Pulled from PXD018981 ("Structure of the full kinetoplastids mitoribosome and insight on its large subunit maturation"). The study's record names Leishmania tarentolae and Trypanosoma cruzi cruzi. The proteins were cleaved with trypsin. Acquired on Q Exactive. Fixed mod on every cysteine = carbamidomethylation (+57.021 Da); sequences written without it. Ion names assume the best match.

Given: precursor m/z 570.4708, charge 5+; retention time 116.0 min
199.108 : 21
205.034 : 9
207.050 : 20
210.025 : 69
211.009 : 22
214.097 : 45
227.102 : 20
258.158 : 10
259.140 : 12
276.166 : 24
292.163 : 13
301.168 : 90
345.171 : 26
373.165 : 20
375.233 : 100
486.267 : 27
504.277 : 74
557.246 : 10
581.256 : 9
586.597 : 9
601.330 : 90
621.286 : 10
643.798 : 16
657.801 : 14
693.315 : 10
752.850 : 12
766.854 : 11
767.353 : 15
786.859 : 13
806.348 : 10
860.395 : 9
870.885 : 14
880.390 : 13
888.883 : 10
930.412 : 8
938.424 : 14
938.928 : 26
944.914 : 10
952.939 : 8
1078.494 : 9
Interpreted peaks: y(2) +TR at 276.166, y(3) +V at 375.233, y(4) +E at 504.277, y(5) +P at 601.330, y(5)^2+ at 301.168, b(2) +WW at 373.165, b(14)^3+ at 586.597, b(15)^2+ +F at 952.939, y(2)-H2O at 258.158, y(2)-NH3 at 259.140, y(4)-H2O at 486.267, y(5)-H2O^2+ at 292.163, b(14)-NH3^2+ at 870.885, a(2) at 345.171, int. PE-CO at 199.108, int. PE at 227.102
First choice: WWVNADHEFVHQHAFVEDPEVTR
Assignment confidence: fairly confident
Elemental formula: C131H178N36O37
Matched intensity: 59%
Cleavages seen: 7 of 22
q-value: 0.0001
Neutral mass: 2847.318 Da
Residues whose order the peaks leave open: V3-A14, V16-D18, T22-R23